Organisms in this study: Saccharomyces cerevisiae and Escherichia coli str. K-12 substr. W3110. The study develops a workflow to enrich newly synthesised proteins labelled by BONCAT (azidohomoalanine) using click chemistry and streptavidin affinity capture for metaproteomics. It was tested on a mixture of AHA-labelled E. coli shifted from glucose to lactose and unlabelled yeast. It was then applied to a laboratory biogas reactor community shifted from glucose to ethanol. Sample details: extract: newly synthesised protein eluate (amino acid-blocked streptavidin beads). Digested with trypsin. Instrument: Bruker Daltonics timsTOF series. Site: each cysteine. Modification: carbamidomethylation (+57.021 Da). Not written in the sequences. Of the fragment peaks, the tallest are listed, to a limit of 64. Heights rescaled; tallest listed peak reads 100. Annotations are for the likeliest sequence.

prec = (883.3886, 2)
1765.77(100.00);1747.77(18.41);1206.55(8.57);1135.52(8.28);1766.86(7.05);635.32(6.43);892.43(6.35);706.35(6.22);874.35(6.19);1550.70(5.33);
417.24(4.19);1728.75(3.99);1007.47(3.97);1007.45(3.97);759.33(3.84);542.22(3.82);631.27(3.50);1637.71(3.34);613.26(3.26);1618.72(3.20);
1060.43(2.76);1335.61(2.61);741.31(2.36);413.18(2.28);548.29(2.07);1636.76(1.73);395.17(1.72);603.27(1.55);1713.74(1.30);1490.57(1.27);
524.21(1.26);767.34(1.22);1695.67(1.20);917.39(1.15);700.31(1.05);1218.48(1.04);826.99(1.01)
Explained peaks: prec = 1765.77 | y(10) = 1206.55 | y(9) = 1135.52 | y(5) = 635.32 | y(7) = 892.43 | y(6) = 706.35 | b(10) = 874.35 | y(14) = 1550.70 | y(3) = 417.24 | y(8) = 1007.47 | b(9) = 759.33 | b(7)-18 = 542.22 | b(8) = 631.27 | y(15) = 1637.71 | b(8)-18 = 613.26 | b(11) = 1060.43 | y(11) = 1335.61 | b(9)-18 = 741.31 | b(6)-18 = 413.18 | y(4) = 548.29 | y(14)-17^2+ = 767.34 | b(13) = 1218.48
Top candidate: AGSGGTEAQDWASMLER
P(correct): 99%
Mods: none
Calculated monoisotopic mass: 1764.7737 Da
Explained intensity: 79%
Measured neutral mass: 1764.763 Da
Peptide ends: one end was not made by the enzyme
Order not shown by the fragments: A1-G2, G4-T6, L15-R17